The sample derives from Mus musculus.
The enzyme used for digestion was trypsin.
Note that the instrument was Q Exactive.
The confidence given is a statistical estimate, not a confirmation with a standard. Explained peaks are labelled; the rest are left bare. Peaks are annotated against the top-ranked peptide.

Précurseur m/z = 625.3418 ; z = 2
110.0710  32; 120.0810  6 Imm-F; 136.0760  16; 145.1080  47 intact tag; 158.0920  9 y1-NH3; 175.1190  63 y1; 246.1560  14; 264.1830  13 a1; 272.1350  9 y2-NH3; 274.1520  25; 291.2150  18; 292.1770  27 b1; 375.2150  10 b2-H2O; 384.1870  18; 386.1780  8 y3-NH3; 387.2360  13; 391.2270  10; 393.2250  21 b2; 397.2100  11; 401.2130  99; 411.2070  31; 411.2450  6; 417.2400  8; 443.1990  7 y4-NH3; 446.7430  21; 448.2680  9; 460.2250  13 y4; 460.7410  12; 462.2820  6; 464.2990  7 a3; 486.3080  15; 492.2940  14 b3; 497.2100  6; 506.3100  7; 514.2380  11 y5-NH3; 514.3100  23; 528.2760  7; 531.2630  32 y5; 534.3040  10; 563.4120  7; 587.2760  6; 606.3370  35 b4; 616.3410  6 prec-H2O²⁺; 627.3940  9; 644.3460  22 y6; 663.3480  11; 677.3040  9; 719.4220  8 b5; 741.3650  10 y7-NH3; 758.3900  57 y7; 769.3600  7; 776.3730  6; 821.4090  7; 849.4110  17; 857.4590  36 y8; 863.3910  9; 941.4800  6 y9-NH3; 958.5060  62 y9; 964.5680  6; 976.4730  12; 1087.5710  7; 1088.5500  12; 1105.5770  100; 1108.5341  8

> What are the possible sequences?
1. [+144.1021]-FTVNIAGNNR [high]

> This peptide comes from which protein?
Leucine-rich repeat-containing protein 34 (Lrrc34, Q9DAM1), residues 42 to 51.

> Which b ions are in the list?
b1, b2, b3, b4 and b5.

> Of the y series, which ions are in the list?
y1, y4, y5, y6, y7, y8 and y9.

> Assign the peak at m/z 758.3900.
Peak at m/z 758.3900, assigned y7: the last 7 residues (NIAGNNR), charge 1+.